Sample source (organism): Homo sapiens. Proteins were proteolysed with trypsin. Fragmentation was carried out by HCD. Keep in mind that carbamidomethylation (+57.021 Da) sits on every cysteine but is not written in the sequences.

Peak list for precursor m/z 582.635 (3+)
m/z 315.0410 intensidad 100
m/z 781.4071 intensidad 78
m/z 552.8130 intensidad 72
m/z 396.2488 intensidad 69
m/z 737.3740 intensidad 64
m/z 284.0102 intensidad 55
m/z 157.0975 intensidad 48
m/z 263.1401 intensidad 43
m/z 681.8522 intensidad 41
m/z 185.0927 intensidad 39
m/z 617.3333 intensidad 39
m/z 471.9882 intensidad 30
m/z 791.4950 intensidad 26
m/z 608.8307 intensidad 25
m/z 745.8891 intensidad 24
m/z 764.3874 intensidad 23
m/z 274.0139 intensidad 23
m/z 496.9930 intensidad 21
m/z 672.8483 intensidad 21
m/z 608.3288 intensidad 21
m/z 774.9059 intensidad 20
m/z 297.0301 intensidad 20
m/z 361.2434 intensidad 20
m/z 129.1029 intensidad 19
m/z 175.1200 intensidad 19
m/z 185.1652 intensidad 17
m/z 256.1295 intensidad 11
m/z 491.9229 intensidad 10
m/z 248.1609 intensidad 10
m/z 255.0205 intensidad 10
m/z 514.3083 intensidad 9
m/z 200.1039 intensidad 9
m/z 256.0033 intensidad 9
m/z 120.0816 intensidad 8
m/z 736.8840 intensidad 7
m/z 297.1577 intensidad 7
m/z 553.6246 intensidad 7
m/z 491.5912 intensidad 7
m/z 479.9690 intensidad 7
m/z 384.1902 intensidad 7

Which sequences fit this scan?
SPAQEEPTDFLSRLR [99%]

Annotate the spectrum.
y_1 (175.12) | y_6 (791.50) | y_6++ (396.25) | y_9++ (552.81) | y_10++ (617.33) | y_11++ (681.85) | y_12++ (745.89) | y_13++ (781.41) | y_14+++ (553.62) | b_2 (185.09) | b_3 (256.13) | b_4 (384.19) | y_4-NH3 (514.31) | y_10-H2O++ (608.33) | y_10-NH3++ (608.83) | y_11-H2O++ (672.85) | y_12-H2O++ (736.88) | y_12-NH3++ (737.37) | a_2 (157.10) | internal-AQ (200.10) | internal-PAQ (297.16) | Imm-F (120.08)